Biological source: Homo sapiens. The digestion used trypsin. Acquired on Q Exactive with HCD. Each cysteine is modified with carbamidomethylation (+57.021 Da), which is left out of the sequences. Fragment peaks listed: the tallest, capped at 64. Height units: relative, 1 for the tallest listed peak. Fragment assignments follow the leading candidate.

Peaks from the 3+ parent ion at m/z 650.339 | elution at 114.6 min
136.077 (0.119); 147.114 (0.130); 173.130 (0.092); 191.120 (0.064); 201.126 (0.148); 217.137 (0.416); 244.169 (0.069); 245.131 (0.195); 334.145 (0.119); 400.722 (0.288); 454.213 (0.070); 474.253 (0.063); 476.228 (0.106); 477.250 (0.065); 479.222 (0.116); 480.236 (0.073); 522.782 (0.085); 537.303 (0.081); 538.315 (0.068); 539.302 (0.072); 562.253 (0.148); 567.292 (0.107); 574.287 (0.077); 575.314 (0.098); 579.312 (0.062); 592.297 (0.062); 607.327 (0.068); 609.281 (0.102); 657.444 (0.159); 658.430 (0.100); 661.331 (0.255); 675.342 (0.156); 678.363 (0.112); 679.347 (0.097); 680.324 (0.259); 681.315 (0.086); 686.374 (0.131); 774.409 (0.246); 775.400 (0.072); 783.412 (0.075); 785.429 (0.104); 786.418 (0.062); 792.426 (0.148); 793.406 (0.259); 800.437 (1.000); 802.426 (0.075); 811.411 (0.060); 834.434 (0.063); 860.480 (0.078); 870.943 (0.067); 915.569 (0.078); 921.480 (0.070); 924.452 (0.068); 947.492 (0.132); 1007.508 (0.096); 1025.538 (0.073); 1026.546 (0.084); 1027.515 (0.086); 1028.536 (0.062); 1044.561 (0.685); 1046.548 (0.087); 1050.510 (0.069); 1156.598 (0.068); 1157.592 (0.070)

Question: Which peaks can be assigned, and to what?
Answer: 147.114 is y1 +K | 480.236 is y4 +MAM | 609.281 is y5 +E | 680.324 is y6 +A | 793.406 is y7 +L | 924.452 is y8 +M | 607.327 is b5 | 678.363 is b6 +A | 1025.538 is b9 +ISF | 1156.598 is b10 +M | 775.400 is y7-H2O | 454.213 is y8-NH3++ | 661.331 is b6-NH3 | 774.409 is b7-NH3 | 860.480 is b8-H2O | 1026.546 is b9 M+1 | 1157.592 is b10 M+1

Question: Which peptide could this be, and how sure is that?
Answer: LVEHQAISFMLAEMAMK
Confidence: very strong, 99%
Close rivals: none

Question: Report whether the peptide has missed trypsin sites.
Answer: No missed sites.

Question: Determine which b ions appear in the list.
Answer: b5, b6, b9 and b10.

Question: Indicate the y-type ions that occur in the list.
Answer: y1, y4, y5, y6, y7 and y8.